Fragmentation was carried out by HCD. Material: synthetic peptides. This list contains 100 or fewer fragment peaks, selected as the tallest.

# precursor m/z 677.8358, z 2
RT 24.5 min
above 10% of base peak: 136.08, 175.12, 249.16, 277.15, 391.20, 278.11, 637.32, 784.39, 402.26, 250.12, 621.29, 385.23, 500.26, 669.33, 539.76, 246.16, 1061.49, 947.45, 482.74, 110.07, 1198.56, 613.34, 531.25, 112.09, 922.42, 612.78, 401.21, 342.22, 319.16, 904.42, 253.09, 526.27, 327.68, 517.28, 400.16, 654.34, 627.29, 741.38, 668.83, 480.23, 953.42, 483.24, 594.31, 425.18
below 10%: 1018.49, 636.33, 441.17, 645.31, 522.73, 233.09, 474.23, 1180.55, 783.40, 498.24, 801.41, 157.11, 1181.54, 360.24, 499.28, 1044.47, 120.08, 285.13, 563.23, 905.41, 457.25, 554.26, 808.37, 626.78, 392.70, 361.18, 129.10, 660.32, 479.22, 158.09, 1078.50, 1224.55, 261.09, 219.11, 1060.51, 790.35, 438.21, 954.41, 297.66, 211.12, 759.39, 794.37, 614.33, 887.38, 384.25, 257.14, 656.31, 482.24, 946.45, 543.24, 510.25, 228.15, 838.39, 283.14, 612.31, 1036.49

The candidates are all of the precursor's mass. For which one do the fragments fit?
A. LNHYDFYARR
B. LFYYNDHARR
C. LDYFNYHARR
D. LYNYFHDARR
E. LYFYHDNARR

Answer: D (LYNYFHDARR). Matched b and y fragment ions: 6 for A, 7 for B, 6 for C, 16 for D and 8 for E.

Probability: 0.99
Peaks accounted for: 175.12 = y1, 402.26 = y3, 517.28 = y4, 654.34 = y5, 327.68 = y5²⁺, 801.41 = y6, 401.21 = y6²⁺, 482.74 = y7²⁺, 539.76 = y8²⁺, 621.29 = y9²⁺, 277.15 = b2, 391.20 = b3, 554.26 = b4, 838.39 = b6, 953.42 = b7, 1180.55 = b9, 157.11 = y1-H2O, 158.09 = y1-NH3, 384.25 = y3-H2O, 385.23 = y3-NH3, 499.28 = y4-H2O, 500.26 = y4-NH3, 636.33 = y5-H2O, 637.32 = y5-NH3, 319.16 = y5-NH3²⁺, 783.40 = y6-H2O, 784.39 = y6-NH3, 392.70 = y6-NH3²⁺, 947.45 = y7-NH3, 474.23 = y7-NH3²⁺, 1060.51 = y8-H2O, 1061.49 = y8-NH3, 531.25 = y8-NH3²⁺, 1224.55 = y9-NH3, 612.78 = y9-NH3²⁺, 249.16 = a2, 526.27 = a4, 668.83 = precursor-H2O²⁺, 669.33 = precursor-NH3²⁺, 228.15 = int. AR, 250.12 = int. YN-CO, 253.09 = int. HD, 257.14 = int. FH-CO, 278.11 = int. YN, 285.13 = int. FH, 400.16 = int. FHD, 425.18 = int. NYF, 441.17 = int. YNY, 480.23 = int. HDAR, 563.23 = int. YFHD, 110.07 = Imm-H, 112.09 = Imm-R-NH3, 120.08 = Imm-F, 136.08 = Imm-Y